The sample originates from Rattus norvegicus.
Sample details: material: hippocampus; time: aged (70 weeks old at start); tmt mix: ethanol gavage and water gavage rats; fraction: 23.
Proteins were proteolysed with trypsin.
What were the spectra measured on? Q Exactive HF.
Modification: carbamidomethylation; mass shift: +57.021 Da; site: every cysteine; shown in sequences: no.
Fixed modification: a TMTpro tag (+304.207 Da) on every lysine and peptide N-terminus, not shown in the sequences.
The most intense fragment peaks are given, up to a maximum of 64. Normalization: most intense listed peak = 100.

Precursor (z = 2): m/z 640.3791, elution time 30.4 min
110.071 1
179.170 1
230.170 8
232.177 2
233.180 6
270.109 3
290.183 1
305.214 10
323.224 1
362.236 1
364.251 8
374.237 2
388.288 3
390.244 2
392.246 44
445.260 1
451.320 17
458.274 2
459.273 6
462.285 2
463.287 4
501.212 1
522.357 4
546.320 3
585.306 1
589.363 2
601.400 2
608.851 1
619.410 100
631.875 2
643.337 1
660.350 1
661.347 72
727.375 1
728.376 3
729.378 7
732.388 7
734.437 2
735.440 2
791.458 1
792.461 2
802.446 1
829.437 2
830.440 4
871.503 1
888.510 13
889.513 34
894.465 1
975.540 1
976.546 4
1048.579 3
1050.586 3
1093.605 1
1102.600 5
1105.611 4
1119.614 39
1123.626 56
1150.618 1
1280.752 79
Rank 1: SPGDPAK, 99%
Formula: C44[13C]14H96N10[15N]4O17; Bonds covered: 6 of 6; Protein match: Tubulin polymerization-promoting protein (Tppp, D3ZQL7); Protein positions: 19-25; Taxon: Rattus norvegicus; Order not fixed by the main ion series: none
Assignments: 270.109 is PGD internal, 305.214 is intact tag, 364.251 is a1, 392.246 is b1, 451.320 is y1, 522.357 is y2, 546.320 is b3, 601.400 is y3-H2O, 619.410 is y3, 643.337 is b4-H2O, 661.347 is b4, 734.437 is y4, 791.458 is y5, 829.437 is b6, 888.510 is y6